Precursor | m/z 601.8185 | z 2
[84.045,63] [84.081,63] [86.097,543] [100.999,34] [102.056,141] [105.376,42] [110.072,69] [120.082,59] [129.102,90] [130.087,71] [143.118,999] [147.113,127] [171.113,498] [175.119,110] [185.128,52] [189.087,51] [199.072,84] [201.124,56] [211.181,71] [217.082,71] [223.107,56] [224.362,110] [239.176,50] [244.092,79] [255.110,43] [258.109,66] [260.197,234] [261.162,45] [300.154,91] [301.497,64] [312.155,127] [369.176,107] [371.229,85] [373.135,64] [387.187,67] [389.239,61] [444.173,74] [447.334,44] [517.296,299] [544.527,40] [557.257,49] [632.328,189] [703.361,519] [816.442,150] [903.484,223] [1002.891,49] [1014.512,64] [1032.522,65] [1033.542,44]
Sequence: GLESLADGAEIK
How sure: firm, 99%
Close rivals: n/a
Molecular formula: C51H87N13O20
Precursor error: +2.8 ppm
Intensity explained: 82%
Bond coverage: 9 of 11
Measured neutral mass: 1201.622 Da
Order not shown by the fragments: G1-L2, G8-A9
Peak identities:
- y_1+ +K, 147.113
- y_2+ +I, 260.197
- y_3+ +E, 389.239
- y_5+ +GA, 517.296
- y_6+ +D, 632.328
- y_7+ +A, 703.361
- y_8+ +L, 816.442
- y_9+ +S, 903.484
- y_10+ +E, 1032.522
- b_2+ +GL, 171.113
- b_3+ +E, 300.154
- b_4+ +S, 387.187
- y_1-H2O+, 129.102
- y_1-NH3+, 130.087
- y_3-H2O+, 371.229
- y_10-H2O+, 1014.512
- b_4-H2O+, 369.176
- a_2+, 143.118
- internal LA, 185.128
- internal ES-CO, 189.087
- internal ES-H2O, 199.072
- internal SL, 201.124
- internal ES, 217.082
- internal ADG, 244.092
- internal GAE, 258.109
- internal DGAE, 373.135
- imm E-H2O, 84.045
- imm K-NH3, 84.081
- imm L/I, 86.097
- imm E, 102.056

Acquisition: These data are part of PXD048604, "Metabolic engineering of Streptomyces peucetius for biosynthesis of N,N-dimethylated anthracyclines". Organism: Streptomyces peucetius subsp. caesius. Digestion: trypsin. MS2 spectra: HCD, acquired on Q Exactive HF.